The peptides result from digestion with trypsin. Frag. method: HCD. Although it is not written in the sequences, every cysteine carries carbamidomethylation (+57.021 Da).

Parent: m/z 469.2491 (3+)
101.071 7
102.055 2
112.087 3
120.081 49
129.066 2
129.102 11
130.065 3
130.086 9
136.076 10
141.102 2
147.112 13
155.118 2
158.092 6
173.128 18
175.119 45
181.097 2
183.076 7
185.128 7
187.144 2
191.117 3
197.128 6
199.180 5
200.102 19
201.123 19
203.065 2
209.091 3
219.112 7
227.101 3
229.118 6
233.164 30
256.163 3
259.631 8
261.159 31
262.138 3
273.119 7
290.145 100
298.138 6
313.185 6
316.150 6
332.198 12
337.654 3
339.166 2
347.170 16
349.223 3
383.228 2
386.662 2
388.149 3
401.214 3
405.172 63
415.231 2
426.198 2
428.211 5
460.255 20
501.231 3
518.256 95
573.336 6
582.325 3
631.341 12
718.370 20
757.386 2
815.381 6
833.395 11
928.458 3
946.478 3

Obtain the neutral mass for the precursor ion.
Computed: 1404.725 Da. Method: (m/z − 1.00728) × 3.

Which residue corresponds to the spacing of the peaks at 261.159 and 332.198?
The spacing comes out at 71.039. That corresponds to alanine (A), residue mass 71.037.

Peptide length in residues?
12 residues long.

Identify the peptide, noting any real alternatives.
IFAQLDSIIDDR
Estimated confidence: almost certain

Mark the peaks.
175.12: y1 +R
290.15: y2 +D
405.17: y3 +D
518.26: y4 +I
259.63: y4 2+
631.34: y5 +I
718.37: y6 +S
833.40: y7 +D
946.48: y8 +L
261.16: b2 +IF
332.20: b3 +A
460.26: b4 +Q
573.34: b5 +L
158.09: y1-NH3
273.12: y2-NH3
388.15: y3-NH3
501.23: y4-NH3
815.38: y7-H2O
757.39: b7-H2O
233.16: a2
173.13: int SI-CO
191.12: int FA-CO
200.10: int AQ
201.12: int SI
203.07: int DS
219.11: int FA
229.12: int LD
298.14: int LDS-H2O
313.19: int AQL
316.15: int LDS
347.17: int FAQ
428.21: int AQLD
101.07: imm(Q)
112.09: imm(R-NH3)
120.08: imm(F)

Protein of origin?
Lambda-crystallin homolog (CRYL1, Q9Y2S2), residues 105 to 116.